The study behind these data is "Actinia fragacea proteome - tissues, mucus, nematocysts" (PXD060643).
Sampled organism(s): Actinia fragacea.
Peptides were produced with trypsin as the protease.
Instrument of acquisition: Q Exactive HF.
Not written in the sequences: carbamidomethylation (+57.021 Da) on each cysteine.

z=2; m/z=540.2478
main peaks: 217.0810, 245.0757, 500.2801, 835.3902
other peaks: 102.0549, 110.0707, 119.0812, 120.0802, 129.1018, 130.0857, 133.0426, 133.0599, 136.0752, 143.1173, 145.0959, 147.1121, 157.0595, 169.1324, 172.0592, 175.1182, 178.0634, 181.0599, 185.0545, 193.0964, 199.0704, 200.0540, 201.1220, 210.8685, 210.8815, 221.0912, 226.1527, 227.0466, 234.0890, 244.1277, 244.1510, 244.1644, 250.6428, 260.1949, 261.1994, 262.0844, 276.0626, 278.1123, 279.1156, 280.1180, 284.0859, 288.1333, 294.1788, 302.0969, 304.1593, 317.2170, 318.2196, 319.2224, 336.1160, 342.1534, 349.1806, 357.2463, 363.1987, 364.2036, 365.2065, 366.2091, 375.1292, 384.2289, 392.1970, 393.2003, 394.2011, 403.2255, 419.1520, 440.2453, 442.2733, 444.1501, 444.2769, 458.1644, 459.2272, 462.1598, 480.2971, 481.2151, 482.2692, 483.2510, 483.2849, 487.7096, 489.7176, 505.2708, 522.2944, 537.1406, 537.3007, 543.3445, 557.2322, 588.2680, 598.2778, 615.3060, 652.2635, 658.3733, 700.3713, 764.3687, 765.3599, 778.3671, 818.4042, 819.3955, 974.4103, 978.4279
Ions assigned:
y1 +K 147.1121
y2 +P 244.1644
y3 +L 357.2463
y4 +S 444.2769
y5 +V 543.3445
y6 +D 658.3733
y7 +C 818.4042
y8 +C 978.4279
y8(2+) 489.7176
b2 +TC 262.0844
b4 +CD 537.1406
y1-H2O 129.1018
y1-NH3 130.0857
y2-H2O 226.1527
a2 234.0890
imm. C(cam) 133.0426
Call: TCCDVSLPK
Probability: 90%
Formula: C43H74N12O16S2
Calculated monoisotopic mass: 1078.4787 Da
Residues the ladder does not order: none